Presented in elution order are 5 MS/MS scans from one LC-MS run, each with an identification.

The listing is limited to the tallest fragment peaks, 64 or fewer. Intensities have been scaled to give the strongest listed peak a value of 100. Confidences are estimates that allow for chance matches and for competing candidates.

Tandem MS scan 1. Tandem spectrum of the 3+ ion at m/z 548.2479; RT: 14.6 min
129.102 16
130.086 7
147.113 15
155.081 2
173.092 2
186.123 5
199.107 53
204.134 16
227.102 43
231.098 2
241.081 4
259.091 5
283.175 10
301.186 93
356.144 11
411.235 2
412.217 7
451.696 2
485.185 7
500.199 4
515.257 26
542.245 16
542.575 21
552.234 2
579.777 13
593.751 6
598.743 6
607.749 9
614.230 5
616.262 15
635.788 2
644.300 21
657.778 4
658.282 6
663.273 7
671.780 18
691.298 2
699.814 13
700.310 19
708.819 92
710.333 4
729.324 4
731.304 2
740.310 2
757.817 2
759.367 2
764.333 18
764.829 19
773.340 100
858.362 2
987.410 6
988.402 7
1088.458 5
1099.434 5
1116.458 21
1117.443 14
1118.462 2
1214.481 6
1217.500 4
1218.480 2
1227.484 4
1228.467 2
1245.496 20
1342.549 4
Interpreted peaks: 147.113 y1 +K, 204.134 y2 +G, 301.186 y3 +P, 759.367 y7, 515.257 y9^2 +NR, 579.777 y10^2 +E, 644.300 y11^2 +E, 708.819 y12^2 +E, 773.340 y13^2 +E, 227.102 b2 +PE, 356.144 b3 +E, 485.185 b4 +E, 614.230 b5 +E, 500.199 b8^2 +NRD, 1214.481 b10 +SQ, 607.749 b10^2, 1342.549 b11 +Q, 671.780 b11^2, 129.102 y1-18, 130.086 y1-17, 186.123 y2-18, 283.175 y3-18, 411.235 y4-18, 412.217 y4-17, 635.788 y11-17^2, 699.814 y12-18^2, 700.310 y12-17^2, 764.333 y13-18^2, 764.829 y13-17^2, 598.743 b10-18^2, 199.107 a2, 542.245 precursor-18^3, 542.575 precursor-17^3, 155.081 PG internal, 231.098 EE-28 internal, 241.081 EE-18 internal, 259.091 EE internal
What it could be: {"PEEEENRDSQQPGK": "very strong, 99%"}
Error: -0.7 ppm
Residues whose order the peaks leave open: N6-R7, S9-Q10

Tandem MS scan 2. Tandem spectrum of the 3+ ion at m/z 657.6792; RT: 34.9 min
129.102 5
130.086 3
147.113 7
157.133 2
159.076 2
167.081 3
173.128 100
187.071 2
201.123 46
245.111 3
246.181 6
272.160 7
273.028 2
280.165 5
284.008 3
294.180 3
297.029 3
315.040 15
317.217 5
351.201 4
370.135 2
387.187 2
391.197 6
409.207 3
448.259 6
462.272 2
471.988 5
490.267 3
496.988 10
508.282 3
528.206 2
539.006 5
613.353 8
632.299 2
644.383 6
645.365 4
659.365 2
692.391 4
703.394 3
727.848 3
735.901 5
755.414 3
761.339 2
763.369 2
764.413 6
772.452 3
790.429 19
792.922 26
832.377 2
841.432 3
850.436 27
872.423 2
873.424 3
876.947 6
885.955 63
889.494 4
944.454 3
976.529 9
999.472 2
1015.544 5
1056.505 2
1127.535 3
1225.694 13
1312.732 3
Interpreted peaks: 147.113 y1 +K, 246.181 y2 +V, 317.217 y3 +A, 448.259 y4 +M, 644.383 y6 +PV, 508.282 y9^2 +KDQ, 1225.694 y11 +PI, 613.353 y11^2, 1312.732 y12 +S, 692.391 y13^2 +A, 735.901 y14^2 +S, 764.413 y15^2 +G, 792.922 y16^2 +G, 850.436 y17^2 +D, 885.955 y18^2 +A, 201.123 b2 +SL, 272.160 b3 +A, 387.187 b4 +D, 129.102 y1-18, 130.086 y1-17, 755.414 y7-17, 841.432 y17-18^2, 876.947 y18-18^2, 173.128 a2, 159.076 SA internal, 187.071 AD internal
What it could be: {"SLADGGSASPIKDQPVMAVK": "very strong, 99%"}
Error: +0.8 ppm
Residues whose order the peaks leave open: S1-L2, P10-I11, K12-Q14, P15-V16

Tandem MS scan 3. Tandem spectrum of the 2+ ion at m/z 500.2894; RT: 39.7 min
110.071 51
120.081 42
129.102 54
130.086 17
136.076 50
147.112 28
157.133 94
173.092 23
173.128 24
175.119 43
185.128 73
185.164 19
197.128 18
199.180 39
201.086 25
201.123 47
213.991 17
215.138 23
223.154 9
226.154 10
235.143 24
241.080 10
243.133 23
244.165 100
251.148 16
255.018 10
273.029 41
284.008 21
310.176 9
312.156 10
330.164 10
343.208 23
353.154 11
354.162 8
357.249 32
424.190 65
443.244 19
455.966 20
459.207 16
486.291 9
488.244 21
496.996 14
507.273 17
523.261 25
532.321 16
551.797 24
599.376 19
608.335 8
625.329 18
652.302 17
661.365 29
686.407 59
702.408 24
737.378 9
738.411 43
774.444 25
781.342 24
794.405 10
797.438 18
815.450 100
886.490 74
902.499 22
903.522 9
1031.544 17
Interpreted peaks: 147.112 y1 +K, 244.165 y2 +P, 357.249 y3 +L, 486.291 y4 +E, 599.376 y5 +L, 686.407 y6 +S, 815.450 y7 +E, 886.490 y8 +A, 185.128 b2 +LA, 129.102 y1-18, 130.086 y1-17, 226.154 y2-18, 797.438 y7-18, 157.133 a2, 312.156 ESL-18 internal, 330.164 ESL internal, 459.207 ESLE internal
What it could be: {"LAESLELPK": "very strong, 99%"}
Error: -0.6 ppm
Residues whose order the peaks leave open: none

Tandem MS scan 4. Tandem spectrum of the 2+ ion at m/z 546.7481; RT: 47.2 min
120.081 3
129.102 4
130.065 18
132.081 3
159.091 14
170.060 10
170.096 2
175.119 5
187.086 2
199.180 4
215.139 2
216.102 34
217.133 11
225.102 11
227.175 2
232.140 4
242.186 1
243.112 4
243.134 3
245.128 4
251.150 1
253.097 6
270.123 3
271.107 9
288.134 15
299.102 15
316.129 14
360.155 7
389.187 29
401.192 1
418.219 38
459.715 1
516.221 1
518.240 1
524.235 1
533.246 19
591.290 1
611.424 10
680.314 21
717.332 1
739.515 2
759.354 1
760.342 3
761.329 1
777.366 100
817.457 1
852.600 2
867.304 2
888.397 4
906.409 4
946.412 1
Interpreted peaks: 175.119 y1 +R, 232.140 y2 +G, 418.219 y3 +W, 533.246 y4 +D, 680.314 y5 +F, 777.366 y6 +P, 389.187 y6^2, 906.409 y7 +E, 316.129 b2 +WE, 401.192 y3-17, 516.221 y4-17, 759.354 y6-18, 760.342 y6-17, 888.397 y7-18, 288.134 a2, 217.133 PF-28 internal, 245.128 PF internal, 360.155 PFD internal, 120.081 immonium F, 159.091 immonium W
What it could be: {"WEPFDWGR": "very strong, 99%"}
Error: -0.8 ppm
Residues whose order the peaks leave open: none

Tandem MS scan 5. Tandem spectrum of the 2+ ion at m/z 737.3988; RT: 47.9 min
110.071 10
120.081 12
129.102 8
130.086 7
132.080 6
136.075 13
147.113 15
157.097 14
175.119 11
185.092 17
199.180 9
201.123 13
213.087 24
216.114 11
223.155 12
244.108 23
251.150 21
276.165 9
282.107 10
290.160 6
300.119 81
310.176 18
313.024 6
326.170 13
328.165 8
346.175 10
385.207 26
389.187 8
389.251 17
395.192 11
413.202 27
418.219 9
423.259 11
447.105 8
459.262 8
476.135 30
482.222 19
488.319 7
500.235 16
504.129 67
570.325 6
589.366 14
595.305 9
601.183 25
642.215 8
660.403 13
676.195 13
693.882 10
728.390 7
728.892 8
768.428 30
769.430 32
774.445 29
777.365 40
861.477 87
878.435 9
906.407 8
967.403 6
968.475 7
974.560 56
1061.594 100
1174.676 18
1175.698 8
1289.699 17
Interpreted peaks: 175.119 y1 +R, 276.165 y2 +T, 389.251 y3 +L, 488.319 y4 +V, 589.366 y5 +T, 660.403 y6 +A, 774.445 y7 +N, 861.477 y8 +S, 974.560 y9 +L, 1061.594 y10 +S, 1174.676 y11 +L, 1289.699 y12 +D, 693.882 y13^2 +P, 185.092 b2 +SP, 300.119 b3 +D, 413.202 b4 +L, 500.235 b5 +S, 282.107 b3-18, 395.192 b4-18, 482.222 b5-18, 595.305 b6-18, 968.475 b10-18, 157.097 a2, 385.207 a4, 728.390 precursor-18^2, 201.123 LS internal, 213.087 PD internal, 326.170 PDL internal, 728.892 precursor-18^2+i
What it could be: {"SPDLSLSNATVLTR": "very strong, 99%"}
Error: -0.3 ppm
Residues whose order the peaks leave open: none

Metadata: Origin (species): Homo sapiens. The fragmentation method was HCD.